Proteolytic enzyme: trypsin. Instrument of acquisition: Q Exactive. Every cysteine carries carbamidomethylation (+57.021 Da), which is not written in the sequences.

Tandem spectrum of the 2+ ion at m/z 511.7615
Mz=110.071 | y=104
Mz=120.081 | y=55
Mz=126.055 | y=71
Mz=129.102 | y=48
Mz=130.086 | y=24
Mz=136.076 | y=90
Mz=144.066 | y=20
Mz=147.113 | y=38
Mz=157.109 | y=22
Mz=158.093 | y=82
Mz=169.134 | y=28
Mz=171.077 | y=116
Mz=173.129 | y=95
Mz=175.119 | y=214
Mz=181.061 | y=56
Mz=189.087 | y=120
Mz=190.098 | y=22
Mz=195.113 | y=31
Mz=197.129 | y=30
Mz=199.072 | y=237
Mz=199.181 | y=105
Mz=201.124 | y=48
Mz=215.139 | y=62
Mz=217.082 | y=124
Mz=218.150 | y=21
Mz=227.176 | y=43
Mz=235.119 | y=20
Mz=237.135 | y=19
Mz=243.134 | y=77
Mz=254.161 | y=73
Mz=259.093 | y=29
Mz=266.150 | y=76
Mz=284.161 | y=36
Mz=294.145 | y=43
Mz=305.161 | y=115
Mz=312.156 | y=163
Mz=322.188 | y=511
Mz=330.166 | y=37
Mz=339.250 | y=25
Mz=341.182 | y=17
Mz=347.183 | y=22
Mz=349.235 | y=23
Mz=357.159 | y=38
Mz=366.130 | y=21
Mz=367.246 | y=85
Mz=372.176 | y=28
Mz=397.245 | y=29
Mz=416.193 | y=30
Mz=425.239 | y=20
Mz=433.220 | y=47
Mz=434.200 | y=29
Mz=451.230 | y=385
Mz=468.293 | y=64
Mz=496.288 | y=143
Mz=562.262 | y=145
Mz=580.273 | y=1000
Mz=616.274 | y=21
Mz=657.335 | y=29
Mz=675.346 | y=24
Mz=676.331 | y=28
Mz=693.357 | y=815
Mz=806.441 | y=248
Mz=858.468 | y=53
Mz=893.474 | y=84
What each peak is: 175.119 y1; 322.188 y2; 451.230 y3; 580.273 y4; 693.357 y5; 347.183 y5++; 806.441 y6; 893.474 y7; 217.082 b2; 330.166 b3; 157.109 y1-H2O; 158.093 y1-NH3; 305.161 y2-NH3; 433.220 y3-H2O; 434.200 y3-NH3; 562.262 y4-H2O; 675.346 y5-H2O; 676.331 y5-NH3; 199.072 b2-H2O; 312.156 b3-H2O; 425.239 b4-H2O; 189.087 a2; 173.129 internal-SL-CO; 199.181 internal-LL-CO; 201.124 internal-SL; 215.139 internal-LE-CO; 227.176 internal-LL; 243.134 internal-LE; 259.093 internal-EE; 372.176 internal-LEE; 120.081 imm(F)
Candidates:
  ESLLEEFR (prob. 99%)
Molecular formula: C45H71N11O16
Monoisotopic mass: 1021.5080 Da
Precursor error: +0.4 ppm
Share of listed intensity explained: 76%
Bond coverage: 7 of 7
Observed mass: 1021.508 Da